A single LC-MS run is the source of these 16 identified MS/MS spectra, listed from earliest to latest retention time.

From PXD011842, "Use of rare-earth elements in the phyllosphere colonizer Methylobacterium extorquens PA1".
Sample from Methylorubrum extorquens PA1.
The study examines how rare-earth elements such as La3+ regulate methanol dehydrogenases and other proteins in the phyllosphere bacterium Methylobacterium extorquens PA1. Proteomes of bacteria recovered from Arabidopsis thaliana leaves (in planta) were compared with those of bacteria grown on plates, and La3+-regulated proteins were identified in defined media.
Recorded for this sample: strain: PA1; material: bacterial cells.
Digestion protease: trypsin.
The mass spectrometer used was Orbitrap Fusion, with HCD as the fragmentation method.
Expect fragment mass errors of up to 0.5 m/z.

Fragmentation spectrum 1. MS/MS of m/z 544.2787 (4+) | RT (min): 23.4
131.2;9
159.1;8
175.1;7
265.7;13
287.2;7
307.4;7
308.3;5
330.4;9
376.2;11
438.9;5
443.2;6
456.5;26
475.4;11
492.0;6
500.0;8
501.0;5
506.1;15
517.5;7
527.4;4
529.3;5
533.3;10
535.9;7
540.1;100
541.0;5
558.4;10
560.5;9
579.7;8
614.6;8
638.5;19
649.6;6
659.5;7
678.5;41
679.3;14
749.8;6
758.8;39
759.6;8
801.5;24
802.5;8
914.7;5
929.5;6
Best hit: YRTHTC(cam)GAIRPSDVGQTVR [0.90]
Monoisotopic mass: 2173.0811 Da
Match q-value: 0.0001
Order not fixed by the main ion series: Y1-C6, G7-A8, I9-V14, G15-V18
Assignments: 678.5 [y13²⁺], 758.8 [y14²⁺ or b13²⁺], 801.5 [b6-H2O], 506.1 [y14³⁺ or b13³⁺], 560.5 [y5], 330.4 [b5²⁺ or y6²⁺], 614.6 [y11²⁺], 175.1 [y1], 929.5 [b8-H2O]

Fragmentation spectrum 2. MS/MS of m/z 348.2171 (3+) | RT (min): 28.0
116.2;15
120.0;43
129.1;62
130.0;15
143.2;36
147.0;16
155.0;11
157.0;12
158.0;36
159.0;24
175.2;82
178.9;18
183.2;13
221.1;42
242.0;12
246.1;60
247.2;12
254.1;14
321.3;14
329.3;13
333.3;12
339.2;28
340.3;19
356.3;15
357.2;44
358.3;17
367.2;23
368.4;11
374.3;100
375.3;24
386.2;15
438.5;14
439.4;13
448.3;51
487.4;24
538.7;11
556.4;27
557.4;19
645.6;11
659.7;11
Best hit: GLKVSALQAR [0.99]
Monoisotopic mass: 1041.6295 Da
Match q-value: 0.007
Order not fixed by the main ion series: G1-V4, S5-A6
Assignments: 374.3 [y3], 175.2 [y1], 246.1 [y2], 357.2 [y3-NH3], 143.2 [a2], 556.4 [b6], 375.3 [y3 isotope], 487.4 [y4], 356.3 [y3-H2O], 645.6 [y6]

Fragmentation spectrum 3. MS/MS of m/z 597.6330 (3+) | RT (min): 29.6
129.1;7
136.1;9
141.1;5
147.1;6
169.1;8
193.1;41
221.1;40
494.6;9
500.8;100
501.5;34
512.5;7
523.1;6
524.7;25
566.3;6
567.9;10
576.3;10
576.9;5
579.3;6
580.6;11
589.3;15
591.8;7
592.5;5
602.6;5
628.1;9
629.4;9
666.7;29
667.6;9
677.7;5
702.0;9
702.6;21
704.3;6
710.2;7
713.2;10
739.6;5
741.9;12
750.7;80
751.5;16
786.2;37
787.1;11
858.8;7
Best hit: GYAPAEASADRYHGVVK [0.99]
Monoisotopic mass: 1789.8747 Da
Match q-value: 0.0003
Order not fixed by the main ion series: G1-Y2, A9-V16
Assignments: 500.8 [y14³⁺], 750.7 [y14²⁺], 193.1 [a2], 221.1 [b2], 786.2 [y15²⁺], 666.7 [y12²⁺], 524.7 [y15³⁺], 589.3 [b6], 702.0 [y13²⁺], 136.1 [Imm-Y], 129.1 [y1-H2O], 591.8 [p-H2O³⁺], 566.3 [y10²⁺], 523.1 [y9²⁺], 147.1 [y1]

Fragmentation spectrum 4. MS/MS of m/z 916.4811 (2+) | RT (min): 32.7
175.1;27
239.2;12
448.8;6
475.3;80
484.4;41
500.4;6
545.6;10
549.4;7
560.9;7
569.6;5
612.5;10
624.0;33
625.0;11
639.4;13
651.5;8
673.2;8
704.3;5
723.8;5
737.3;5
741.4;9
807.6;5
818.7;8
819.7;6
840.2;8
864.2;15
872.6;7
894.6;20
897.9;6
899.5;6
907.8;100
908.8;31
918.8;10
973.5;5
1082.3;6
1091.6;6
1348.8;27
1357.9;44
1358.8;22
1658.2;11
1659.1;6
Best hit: VRIDKESTTIVDGAGDR [0.90]
Monoisotopic mass: 1830.9436 Da
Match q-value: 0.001
Order not fixed by the main ion series: V1-D4, S7-D12, G13-D16
Assignments: 907.8 [p-H2O²⁺], 475.3 [y5], 1357.9 [b12], 484.4 [b4], 1348.8 [y13], 175.1 [y1], 1358.8 [b12 isotope], 239.2 [b2-NH3], 612.5 [b5], 741.4 [b6], 1091.6 [y11]

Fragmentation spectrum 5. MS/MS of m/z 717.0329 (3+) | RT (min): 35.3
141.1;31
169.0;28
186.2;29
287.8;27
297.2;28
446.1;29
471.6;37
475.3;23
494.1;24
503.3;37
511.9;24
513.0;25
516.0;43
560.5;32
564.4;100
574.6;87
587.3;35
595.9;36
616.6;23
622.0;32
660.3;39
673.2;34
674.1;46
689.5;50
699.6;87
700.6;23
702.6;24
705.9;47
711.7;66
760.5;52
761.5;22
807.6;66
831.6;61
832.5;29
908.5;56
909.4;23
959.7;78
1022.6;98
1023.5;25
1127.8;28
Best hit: YREVMGATNPAQAADGTIRK [0.90]
Monoisotopic mass: 2148.0746 Da
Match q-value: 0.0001
Order not fixed by the main ion series: Y1-A7, G16-K20
Assignments: 564.4 [y11²⁺], 1022.6 [b9], 574.6 [y5], 959.7 [y9], 807.6 [b7], 831.6 [y8], 908.5 [b8], 760.5 [y7], 689.5 [y6], 516.0 [y10²⁺], 660.3 [b12²⁺], 595.9 [b11²⁺], 560.5 [b10²⁺], 832.5 [y8 isotope], 1127.8 [y11], 287.8 [y5²⁺], 1023.5 [b9 isotope], 511.9 [b9²⁺], 909.4 [b8 isotope], 761.5 [y7 isotope]

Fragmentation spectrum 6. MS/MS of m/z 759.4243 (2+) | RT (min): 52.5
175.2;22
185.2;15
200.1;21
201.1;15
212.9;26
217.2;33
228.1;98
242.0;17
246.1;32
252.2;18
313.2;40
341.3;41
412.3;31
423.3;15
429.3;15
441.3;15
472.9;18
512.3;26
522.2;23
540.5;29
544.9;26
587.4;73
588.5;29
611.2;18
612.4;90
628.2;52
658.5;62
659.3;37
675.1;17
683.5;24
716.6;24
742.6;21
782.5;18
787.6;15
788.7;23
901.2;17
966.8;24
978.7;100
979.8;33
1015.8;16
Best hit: VQIAQPVVAPPGDAR [0.99]
Monoisotopic mass: 1516.8362 Da
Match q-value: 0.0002
Order not fixed by the main ion series: V1-Q2, P10-D13
Assignments: 978.7 [y10], 228.1 [b2], 612.4 [y6], 341.3 [b3], 313.2 [a3], 979.8 [y10 isotope], 246.1 [y2], 412.3 [b4], 540.5 [b5], 512.3 [a5], 683.5 [y7], 175.2 [y1], 200.1 [a2], 782.5 [y8], 441.3 [y9²⁺]

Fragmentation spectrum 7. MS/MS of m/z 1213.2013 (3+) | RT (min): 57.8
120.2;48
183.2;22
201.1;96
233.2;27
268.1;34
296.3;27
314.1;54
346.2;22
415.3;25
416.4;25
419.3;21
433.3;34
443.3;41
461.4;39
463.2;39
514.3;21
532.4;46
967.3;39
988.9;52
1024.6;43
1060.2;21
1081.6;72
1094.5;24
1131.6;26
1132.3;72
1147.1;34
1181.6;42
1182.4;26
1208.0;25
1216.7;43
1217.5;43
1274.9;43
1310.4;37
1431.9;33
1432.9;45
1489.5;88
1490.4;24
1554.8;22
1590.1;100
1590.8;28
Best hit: EALFAEDDEADAVTGGAATDEKPSESNNEAAADKAAG [0.90]
Monoisotopic mass: 3636.5823 Da
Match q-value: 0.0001
Order not fixed by the main ion series: E1-A2, L3-F4, A5-E6, D8-D11, A12-V13, T14-A17, A18-D33, K34-G37
Assignments: 201.1 [b2], 1489.5 [y31²⁺], 988.9 [y20²⁺], 120.2 [Imm-F], 532.4 [y6 or b5], 1216.7 [y26²⁺], 461.4 [y5 or b4], 1431.9 [y30²⁺], 296.3 [b3-H2O], 1131.6 [y24²⁺], 346.2 [y4], 183.2 [b2-H2O], 1060.2 [y33³⁺], 514.3 [b5-H2O or y6-H2O]

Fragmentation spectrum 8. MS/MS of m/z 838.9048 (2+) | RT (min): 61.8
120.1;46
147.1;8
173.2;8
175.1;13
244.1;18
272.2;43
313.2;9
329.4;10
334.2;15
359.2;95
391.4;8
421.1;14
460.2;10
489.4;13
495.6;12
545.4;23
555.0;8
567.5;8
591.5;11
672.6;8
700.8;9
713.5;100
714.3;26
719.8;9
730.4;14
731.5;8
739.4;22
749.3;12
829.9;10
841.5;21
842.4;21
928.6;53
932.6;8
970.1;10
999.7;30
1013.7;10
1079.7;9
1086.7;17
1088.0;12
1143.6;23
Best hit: LSFGEGSASQPAWSPR [0.99]
Monoisotopic mass: 1675.7954 Da
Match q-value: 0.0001
Order not fixed by the main ion series: L1-E5, P11-A12
Assignments: 713.5 [y6], 359.2 [y3], 928.6 [y8], 120.1 [Imm-F], 272.2 [y2], 999.7 [y9], 714.3 [y6 isotope], 545.4 [y4], 1143.6 [y11], 841.5 [y7], 1086.7 [y10], 175.1 [y1], 749.3 [b8], 591.5 [b6], 829.9 [p-H2O²⁺], 173.2 [a2]

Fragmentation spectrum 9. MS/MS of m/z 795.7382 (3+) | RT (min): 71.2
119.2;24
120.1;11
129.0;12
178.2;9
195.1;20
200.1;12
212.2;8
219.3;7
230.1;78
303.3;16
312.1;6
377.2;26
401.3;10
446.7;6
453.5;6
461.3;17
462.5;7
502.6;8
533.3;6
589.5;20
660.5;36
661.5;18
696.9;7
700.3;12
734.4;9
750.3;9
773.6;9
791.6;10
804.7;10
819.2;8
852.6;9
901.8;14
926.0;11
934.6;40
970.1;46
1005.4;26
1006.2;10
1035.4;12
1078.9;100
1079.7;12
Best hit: TQFAAFQAQAKEYGALAQSAAGR [0.99]
Monoisotopic mass: 2384.1873 Da
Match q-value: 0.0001
Order not fixed by the main ion series: T1-Q2, A4-Q9, A10-Y13, G14-A15, S19-A20, A21-R23
Assignments: 1078.9 [y21²⁺], 230.1 [b2], 660.5 [y7], 377.2 [b3], 1005.4 [y20²⁺], 589.5 [y6], 461.3 [y5], 303.3 [y3], 901.8 [y10], 773.6 [y8], 734.4 [b13-H2O²⁺ or b13-NH3²⁺], 212.2 [b2-H2O], 696.9 [y14²⁺]

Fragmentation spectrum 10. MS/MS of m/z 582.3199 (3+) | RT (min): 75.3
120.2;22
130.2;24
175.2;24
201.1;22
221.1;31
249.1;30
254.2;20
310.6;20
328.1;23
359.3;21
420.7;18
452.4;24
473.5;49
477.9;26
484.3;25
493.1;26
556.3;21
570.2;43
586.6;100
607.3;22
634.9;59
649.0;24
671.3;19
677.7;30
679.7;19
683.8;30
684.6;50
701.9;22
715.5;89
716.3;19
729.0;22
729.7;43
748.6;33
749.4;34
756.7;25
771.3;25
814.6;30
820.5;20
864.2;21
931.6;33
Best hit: VADKLAMMAVEINIAR [0.90]
Monoisotopic mass: 1743.9375 Da
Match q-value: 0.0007
Order not fixed by the main ion series: V1-A9, I14-A15
Assignments: 586.6 [y5], 715.5 [y6], 473.5 [y4], 931.6 [b9], 814.6 [y7], 175.2 [y1], 359.3 [y3], 716.3 [y6 isotope]

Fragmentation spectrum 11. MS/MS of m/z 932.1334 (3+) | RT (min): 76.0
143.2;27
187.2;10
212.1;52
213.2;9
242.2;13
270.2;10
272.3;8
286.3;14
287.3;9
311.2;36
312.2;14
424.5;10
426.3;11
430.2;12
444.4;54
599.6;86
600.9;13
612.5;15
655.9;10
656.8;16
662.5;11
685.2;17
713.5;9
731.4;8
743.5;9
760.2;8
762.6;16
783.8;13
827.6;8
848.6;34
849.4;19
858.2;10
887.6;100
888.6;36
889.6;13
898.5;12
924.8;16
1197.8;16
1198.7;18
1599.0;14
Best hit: GIDVDGVTHVVNYDLPNVPESYVHR [0.90]
Monoisotopic mass: 2793.3722 Da
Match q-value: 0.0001
Order not fixed by the main ion series: G1-D3, V4-Y13, P16-V18, P19-R25
Assignments: 887.6 [y7], 599.6 [y10²⁺], 444.4 [y7²⁺], 888.6 [y7 isotope], 143.2 [a2], 1197.8 [y10], 286.3 [b3], 655.9 [y11²⁺], 713.5 [y12²⁺]

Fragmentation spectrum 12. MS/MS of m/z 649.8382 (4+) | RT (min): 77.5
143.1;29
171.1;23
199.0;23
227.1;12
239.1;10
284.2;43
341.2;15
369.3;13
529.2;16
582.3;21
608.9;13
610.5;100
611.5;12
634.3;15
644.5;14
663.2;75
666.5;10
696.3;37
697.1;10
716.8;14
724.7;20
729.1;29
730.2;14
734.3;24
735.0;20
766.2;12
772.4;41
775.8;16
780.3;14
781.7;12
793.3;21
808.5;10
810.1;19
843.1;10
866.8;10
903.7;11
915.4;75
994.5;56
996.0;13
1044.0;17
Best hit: AVLLNVSAPFHC(cam)ALMAPAAEAMRR [0.99]
Monoisotopic mass: 2595.3236 Da
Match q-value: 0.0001
Order not fixed by the main ion series: A1-V2, L14-R24
Assignments: 610.5 [y16³⁺ or b6], 915.4 [y16²⁺], 663.2 [y18³⁺], 994.5 [y18²⁺ or b10-H2O], 284.2 [b3], 696.3 [y19³⁺], 143.1 [a2], 734.3 [y20³⁺], 171.1 [b2], 582.3 [a6], 793.3 [y14²⁺], 724.7 [y13²⁺], 1044.0 [y19²⁺], 529.2 [y14³⁺], 634.3 [y17³⁺], 644.5 [y12²⁺], 369.3 [a4], 608.9 [y11²⁺], 866.8 [y15²⁺]

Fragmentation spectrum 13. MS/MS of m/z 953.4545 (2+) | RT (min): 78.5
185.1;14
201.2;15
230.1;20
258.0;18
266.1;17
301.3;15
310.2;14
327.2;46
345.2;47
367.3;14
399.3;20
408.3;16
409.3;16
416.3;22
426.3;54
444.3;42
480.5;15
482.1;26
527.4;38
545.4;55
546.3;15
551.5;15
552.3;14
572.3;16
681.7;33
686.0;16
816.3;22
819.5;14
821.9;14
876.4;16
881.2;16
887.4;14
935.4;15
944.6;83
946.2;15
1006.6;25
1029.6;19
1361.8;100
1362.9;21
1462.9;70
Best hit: C(cam)PSVTPEEGGALSFLADR [0.90]
Monoisotopic mass: 1904.8938 Da
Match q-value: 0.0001
Order not fixed by the main ion series: C1-S3, P6-E8, G9-R18
Assignments: 1361.8 [y13], 944.6 [p-H2O²⁺], 1462.9 [y14], 545.4 [b5], 426.3 [b4-H2O], 345.2 [b3], 327.2 [b3-H2O], 444.3 [b4], 527.4 [b5-H2O], 681.7 [y13²⁺], 1006.6 [y10], 416.3 [a4], 1362.9 [y13 isotope], 230.1 [a2], 546.3 [b5 isotope]

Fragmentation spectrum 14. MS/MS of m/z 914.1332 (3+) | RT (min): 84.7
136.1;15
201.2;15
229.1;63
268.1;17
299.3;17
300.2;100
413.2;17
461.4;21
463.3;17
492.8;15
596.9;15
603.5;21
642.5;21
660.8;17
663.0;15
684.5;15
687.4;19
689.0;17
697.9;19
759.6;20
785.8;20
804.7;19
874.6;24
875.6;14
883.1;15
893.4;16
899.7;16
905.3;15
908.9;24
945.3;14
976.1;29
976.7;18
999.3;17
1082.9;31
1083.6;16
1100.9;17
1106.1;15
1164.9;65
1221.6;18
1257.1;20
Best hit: LDALYDVGLDHVQLSVQGVDAANAEK [0.90]
Monoisotopic mass: 2739.3715 Da
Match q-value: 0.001
Order not fixed by the main ion series: L1-D2, D6-V7, G8-Q17, G18-D20, N23-K26
Assignments: 300.2 [b3], 1164.9 [y22²⁺], 229.1 [b2], 1082.9 [y21²⁺], 976.1 [y19²⁺], 874.6 [y9], 603.5 [y6], 642.5 [y13-H2O²⁺], 461.4 [y4], 1257.1 [y24²⁺], 413.2 [b4], 201.2 [a2], 136.1 [Imm-Y], 875.6 [y9 isotope]

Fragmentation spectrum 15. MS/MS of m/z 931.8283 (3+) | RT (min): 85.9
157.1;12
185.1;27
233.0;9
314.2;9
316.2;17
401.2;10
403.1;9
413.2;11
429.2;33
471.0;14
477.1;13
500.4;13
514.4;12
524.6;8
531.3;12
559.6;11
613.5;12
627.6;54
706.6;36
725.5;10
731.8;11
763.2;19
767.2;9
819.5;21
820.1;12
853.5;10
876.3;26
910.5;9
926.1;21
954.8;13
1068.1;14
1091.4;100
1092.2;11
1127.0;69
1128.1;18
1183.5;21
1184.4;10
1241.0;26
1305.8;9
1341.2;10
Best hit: IAEDLADTDVLLISAPPGRDGDTVLAR [0.90]
Monoisotopic mass: 2792.4556 Da
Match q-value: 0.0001
Order not fixed by the main ion series: I1-A2, D7-V10, S14-A15, P16-D22, T23-R27
Assignments: 1091.4 [y21²⁺], 1127.0 [y22²⁺], 627.6 [y12²⁺], 706.6 [y14²⁺], 429.2 [b4], 185.1 [b2], 876.3 [y17²⁺], 1241.0 [y24²⁺], 819.5 [y16²⁺ or b16²⁺], 1183.5 [y23²⁺], 763.2 [y15²⁺], 613.5 [b6], 514.4 [a5], 157.1 [y1-H2O or a2], 559.6 [y5], 401.2 [a4], 314.2 [b3]

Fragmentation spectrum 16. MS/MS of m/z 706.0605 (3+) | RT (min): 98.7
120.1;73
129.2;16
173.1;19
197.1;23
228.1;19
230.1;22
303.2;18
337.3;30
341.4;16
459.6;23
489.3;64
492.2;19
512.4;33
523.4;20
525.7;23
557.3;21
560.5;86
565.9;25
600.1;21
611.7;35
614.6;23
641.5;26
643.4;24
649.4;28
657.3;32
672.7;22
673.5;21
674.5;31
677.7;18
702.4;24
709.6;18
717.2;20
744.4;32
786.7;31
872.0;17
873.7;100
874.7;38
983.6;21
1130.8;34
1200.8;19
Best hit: KLAQAELDNFISILAGEGVK [0.99]
Monoisotopic mass: 2115.1576 Da
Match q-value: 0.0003
Order not fixed by the main ion series: K1-A5, L7-N9, G16-E17, G18-K20
Assignments: 873.7 [y9], 560.5 [y6], 120.1 [Imm-F], 489.3 [y5], 874.7 [y9 isotope], 1130.8 [b10], 512.4 [b5], 786.7 [y8], 337.3 [y7²⁺], 641.5 [b6], 565.9 [b10²⁺], 983.6 [b9], 303.2 [y3], 129.2 [y1-H2O]